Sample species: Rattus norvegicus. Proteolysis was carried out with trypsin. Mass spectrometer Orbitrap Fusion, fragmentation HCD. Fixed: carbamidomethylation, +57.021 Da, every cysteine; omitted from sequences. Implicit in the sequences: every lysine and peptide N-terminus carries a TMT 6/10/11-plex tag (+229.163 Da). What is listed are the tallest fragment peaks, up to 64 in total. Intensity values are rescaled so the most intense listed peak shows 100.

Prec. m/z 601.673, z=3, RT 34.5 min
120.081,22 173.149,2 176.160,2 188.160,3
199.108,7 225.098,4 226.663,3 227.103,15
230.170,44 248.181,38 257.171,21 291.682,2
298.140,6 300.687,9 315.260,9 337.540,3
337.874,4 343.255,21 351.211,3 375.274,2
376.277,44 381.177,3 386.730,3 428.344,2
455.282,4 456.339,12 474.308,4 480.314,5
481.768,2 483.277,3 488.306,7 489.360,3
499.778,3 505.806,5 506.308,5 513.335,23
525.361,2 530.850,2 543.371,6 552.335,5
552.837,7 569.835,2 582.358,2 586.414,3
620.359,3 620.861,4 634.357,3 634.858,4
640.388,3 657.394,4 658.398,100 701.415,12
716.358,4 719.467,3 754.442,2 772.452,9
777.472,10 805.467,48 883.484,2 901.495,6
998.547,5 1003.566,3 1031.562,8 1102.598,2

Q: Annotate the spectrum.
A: {"120.081": "immonium F", "199.108": "int(PE-CO)", "225.098": "int(SH)", "227.103": "int(PE)", "230.170": "whole tag", "257.171": "y2++", "291.682": "y3-H2O++", "298.140": "int(PEA)", "300.687": "y3++", "315.260": "a1", "343.255": "b1", "351.211": "y4++", "376.277": "y1", "386.730": "y5++", "428.344": "a2", "456.339": "b2", "499.778": "y7++", "513.335": "y2", "525.361": "b3-H2O", "543.371": "b3", "582.358": "y3-H2O", "640.388": "b4-H2O", "658.398": "b4", "701.415": "y4", "754.442": "y5-H2O", "772.452": "y5", "777.472": "a5", "805.467": "b5", "883.484": "y6-H2O", "901.495": "y6", "998.547": "y7", "1003.566": "a7", "1031.562": "b7", "1102.598": "b8"}

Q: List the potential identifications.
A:
* LISDFPEATSHK (99%)